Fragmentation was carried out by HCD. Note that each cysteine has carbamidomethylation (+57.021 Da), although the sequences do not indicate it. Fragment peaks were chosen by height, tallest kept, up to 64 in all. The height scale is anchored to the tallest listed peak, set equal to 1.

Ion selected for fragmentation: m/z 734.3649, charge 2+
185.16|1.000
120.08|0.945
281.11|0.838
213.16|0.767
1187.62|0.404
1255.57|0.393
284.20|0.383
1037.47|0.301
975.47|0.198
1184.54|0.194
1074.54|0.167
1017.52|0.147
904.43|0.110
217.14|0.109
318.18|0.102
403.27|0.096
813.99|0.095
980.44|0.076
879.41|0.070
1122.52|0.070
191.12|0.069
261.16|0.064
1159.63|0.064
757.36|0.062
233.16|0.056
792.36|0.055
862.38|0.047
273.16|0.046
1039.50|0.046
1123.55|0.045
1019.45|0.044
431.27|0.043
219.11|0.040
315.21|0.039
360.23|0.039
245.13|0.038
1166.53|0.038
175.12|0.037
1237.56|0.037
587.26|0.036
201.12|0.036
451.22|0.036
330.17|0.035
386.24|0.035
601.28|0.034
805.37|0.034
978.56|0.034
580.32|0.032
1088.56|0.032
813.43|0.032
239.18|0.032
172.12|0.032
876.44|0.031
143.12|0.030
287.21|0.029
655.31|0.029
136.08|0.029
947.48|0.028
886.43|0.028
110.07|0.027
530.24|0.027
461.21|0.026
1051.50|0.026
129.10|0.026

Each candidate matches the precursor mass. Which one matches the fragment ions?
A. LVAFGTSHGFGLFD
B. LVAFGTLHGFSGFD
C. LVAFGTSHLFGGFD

A, namely LVAFGTSHGFGLFD. Matched ions (b and y): 15 for A, 10 for B and 13 for C.

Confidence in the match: 0.99
Marked peaks: {"a2": 185.16, "imm F": 120.08, "y2": 281.11, "b2": 213.16, "b12": 1187.62, "y12": 1255.57, "b3": 284.20, "y10": 1037.47, "y11": 1184.54, "b11": 1074.54, "b10": 1017.52, "int VAF": 318.18, "a4": 403.27, "y9": 980.44, "int AF-CO": 191.12, "int LF": 261.16, "a12": 1159.63, "int LF-CO": 233.16, "y7": 792.36, "y10-H2O": 1019.45, "b4": 431.27, "int AF": 219.11, "y11-H2O": 1166.53, "y12-H2O": 1237.56, "y4": 451.22, "b8": 813.43, "y6": 655.31, "imm H": 110.07}